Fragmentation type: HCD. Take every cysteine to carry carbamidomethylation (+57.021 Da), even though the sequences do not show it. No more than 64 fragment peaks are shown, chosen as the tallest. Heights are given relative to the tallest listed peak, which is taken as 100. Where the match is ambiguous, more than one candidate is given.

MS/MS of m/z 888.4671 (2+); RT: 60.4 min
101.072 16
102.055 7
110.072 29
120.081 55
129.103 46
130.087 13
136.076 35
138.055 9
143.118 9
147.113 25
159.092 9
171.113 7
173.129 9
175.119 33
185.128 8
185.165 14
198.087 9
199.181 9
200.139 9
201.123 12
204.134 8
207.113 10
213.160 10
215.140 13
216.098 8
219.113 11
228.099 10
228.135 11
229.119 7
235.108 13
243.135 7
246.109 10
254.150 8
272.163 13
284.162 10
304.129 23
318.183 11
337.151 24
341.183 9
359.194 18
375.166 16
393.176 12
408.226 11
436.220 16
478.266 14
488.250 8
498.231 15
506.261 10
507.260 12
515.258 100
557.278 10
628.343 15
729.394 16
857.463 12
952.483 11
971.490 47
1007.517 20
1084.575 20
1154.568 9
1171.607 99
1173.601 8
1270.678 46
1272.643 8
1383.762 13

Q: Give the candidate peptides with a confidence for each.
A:
  FSSALVSINQTIPNER (prob. 0.99)

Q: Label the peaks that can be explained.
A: imm. Q at 101.072, imm. E at 102.055, imm. F at 120.081, internal-SI-28 at 173.129, y1 at 175.119, internal-AL at 185.128, internal-LV-28 at 185.165, internal-IN-28 at 200.139, internal-SI at 201.123, a2 at 207.113, internal-LV at 213.160, internal-TI at 215.140, internal-SSA-18 at 228.099, internal-IN at 228.135, b2 at 235.108, internal-SSA at 246.109, internal-SAL-18 at 254.150, internal-SAL at 272.163, b3-18 at 304.129, internal-SSAL at 359.194, b4-18 at 375.166, b4 at 393.176, a5 at 478.266, b5-18 at 488.250, y4-17 at 498.231, b5 at 506.261, y4 at 515.258, y5 at 628.343, y6 at 729.394, y8 at 971.490, y9 at 1084.575, y10 at 1171.607, y11 at 1270.678, y12 at 1383.762

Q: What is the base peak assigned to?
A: At m/z 515.258: y4, corresponding to the last 4 residues (PNER), charge 1+.

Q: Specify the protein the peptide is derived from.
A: Vacuolar protein sorting-associated protein 52 homolog (VPS52, Q8N1B4), residues 516 to 531.

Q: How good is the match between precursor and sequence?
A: The error is -1.0 ppm relative to the theoretical m/z of 888.4680.

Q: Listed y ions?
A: y1, y4, y5, y6, y8, y9, y10, y11 and y12.